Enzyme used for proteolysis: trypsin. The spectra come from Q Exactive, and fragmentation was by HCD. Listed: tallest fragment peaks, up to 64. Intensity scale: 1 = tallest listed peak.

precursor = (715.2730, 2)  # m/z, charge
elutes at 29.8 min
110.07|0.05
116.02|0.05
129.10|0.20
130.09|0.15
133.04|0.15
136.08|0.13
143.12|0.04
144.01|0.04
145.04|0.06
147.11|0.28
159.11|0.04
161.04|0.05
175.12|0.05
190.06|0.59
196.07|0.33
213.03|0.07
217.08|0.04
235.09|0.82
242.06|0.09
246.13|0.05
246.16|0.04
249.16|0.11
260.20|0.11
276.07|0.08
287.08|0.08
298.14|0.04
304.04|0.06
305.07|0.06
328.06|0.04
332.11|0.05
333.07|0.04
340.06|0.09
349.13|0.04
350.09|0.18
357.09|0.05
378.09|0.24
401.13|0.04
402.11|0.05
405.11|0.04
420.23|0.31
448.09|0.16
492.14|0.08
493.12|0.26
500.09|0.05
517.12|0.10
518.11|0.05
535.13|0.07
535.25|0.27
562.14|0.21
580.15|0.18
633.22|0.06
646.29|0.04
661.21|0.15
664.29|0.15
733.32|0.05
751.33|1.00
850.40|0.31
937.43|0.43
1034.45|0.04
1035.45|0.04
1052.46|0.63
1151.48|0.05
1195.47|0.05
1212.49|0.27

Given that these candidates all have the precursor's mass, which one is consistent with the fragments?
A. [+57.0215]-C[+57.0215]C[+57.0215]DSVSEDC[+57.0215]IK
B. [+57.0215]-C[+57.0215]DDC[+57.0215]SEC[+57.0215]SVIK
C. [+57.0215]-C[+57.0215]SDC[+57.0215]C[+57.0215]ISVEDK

Answer: A
Count the b and y ions that match: 13 for A, 3 for B and 4 for C.

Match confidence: probable, 90%
Labelled peaks: [(147.11, "y1"), (260.20, "y2"), (420.23, "y3"), (535.25, "y4"), (664.29, "y5"), (751.33, "y6"), (850.40, "y7"), (937.43, "y8"), (1052.46, "y9"), (1212.49, "y10"), (378.09, "b2"), (493.12, "b3"), (580.15, "b4"), (129.10, "y1-H2O"), (130.09, "y1-NH3"), (646.29, "y5-H2O"), (733.32, "y6-H2O"), (1034.45, "y9-H2O"), (1195.47, "y10-NH3"), (562.14, "b4-H2O"), (661.21, "b5-H2O"), (190.06, "a1"), (350.09, "a2"), (217.08, "int. SE"), (276.07, "int. C[+57.0215]D"), (332.11, "int. SED"), (405.11, "int. EDC[+57.0215]"), (492.14, "int. SEDC[+57.0215]"), (133.04, "imm C(cam)"), (1035.45, "y9-H2O 13C")]